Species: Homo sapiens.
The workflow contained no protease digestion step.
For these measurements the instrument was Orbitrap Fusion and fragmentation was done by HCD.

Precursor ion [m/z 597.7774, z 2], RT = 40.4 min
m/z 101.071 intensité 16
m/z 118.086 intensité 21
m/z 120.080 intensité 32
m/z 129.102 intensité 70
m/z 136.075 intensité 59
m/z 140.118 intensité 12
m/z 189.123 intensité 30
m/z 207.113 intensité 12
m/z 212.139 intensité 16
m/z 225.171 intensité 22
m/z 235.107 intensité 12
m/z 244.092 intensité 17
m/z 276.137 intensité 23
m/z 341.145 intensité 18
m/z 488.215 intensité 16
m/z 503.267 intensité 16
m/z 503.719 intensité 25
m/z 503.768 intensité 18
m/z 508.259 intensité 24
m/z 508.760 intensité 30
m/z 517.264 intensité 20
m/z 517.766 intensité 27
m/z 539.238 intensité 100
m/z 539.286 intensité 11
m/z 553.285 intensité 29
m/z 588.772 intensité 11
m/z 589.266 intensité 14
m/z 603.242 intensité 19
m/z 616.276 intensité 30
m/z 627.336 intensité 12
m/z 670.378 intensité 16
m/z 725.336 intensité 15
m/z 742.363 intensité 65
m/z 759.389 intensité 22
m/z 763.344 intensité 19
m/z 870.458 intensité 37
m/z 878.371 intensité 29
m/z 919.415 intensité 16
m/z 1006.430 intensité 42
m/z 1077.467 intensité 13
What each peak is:
ion	m/z
imm(Q)	101.071
y1	118.086
imm(F)	120.080
y2	189.123
b2-CH4SO	212.139
DQ internal	244.092
b2	276.137
PDQ internal	341.145
b4	488.215
b8++	503.719
b9++	539.238
precursor-H2O++	588.772
precursor-NH3++	589.266
PDQFD internal	603.242
b5	616.276
b6	763.344
b7	878.371
y8	919.415
b8	1006.430
b9	1077.467
Proposed peptide: KM(ox)PDQFDQAV (99%)
Mods: oxidation on M2
Calculated mass: 1193.5387 Da
Mass error: +1.3 ppm
Backbone bonds with an ion: 7 of 9
Protein match: Unconventional myosin-X (MYO10, Q9HD67)
Species: Homo sapiens
Measured neutral mass: 1193.540 Da